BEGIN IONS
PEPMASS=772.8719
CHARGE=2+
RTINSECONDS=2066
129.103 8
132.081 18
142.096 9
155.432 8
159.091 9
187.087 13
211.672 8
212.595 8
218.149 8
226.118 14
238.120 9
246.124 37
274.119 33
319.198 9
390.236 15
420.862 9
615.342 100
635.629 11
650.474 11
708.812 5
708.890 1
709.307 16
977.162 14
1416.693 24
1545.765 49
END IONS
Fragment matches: 218.149 -> y2 +AK; 319.198 -> y3 +T; 390.236 -> y4 +A; 615.342 -> y6 +PQ; 274.119 -> b2 +SW; 129.103 -> y1-H2O; 246.124 -> a2; 226.118 -> int PQ; 159.091 -> imm W
Rank 1: SWDGQENIPQATAK (prob. 90%)
Error: +1.7 ppm | Share of listed intensity explained: 52% | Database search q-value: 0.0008 | Source protein: Gliding motility protein (TPE_2398, S5ZQD6) | Measured neutral mass: 1543.729 Da

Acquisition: Experimental condition: organism: Treponema pedis; material: cell pellet. Peptides were produced with trypsin as the protease. Run on Q Exactive.